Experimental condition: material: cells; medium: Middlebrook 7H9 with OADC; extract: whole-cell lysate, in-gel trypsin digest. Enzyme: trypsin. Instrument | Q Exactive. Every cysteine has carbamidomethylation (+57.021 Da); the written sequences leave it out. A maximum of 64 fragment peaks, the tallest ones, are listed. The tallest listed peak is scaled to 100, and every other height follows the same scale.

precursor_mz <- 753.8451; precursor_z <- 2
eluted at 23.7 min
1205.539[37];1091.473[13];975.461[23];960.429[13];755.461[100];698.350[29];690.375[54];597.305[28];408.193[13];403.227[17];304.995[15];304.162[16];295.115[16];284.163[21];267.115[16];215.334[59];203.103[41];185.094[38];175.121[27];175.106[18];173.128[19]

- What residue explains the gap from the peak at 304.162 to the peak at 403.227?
  Gap: 99.065 | Match: valine (V) | Residue mass: 99.068

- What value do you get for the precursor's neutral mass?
  Taking the proton mass 1.00728 off the m/z and then multiplying by 2 gives 1505.676 Da.

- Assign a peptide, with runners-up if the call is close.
  TTVDDNYTGHVER
Confidence in the match: 99%

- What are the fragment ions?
  175.106 is a2 | 175.121 is y1 | 185.094 is b2-H2O | 203.103 is b2 | 284.163 is b3-H2O | 304.162 is y2 | 403.227 is y3 | 597.305 is y5 | 698.350 is y6 | 975.461 is y8 | 1205.539 is y10

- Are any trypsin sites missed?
  Zero.

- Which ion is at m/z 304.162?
  The peak at m/z 304.162 belongs to y2, i.e. the last 2 residues (ER), charge 1+.

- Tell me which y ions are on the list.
  y1, y2, y3, y5, y6, y8 and y10.

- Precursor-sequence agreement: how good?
  Error in ppm: +0.7 (calculated m/z 753.8446).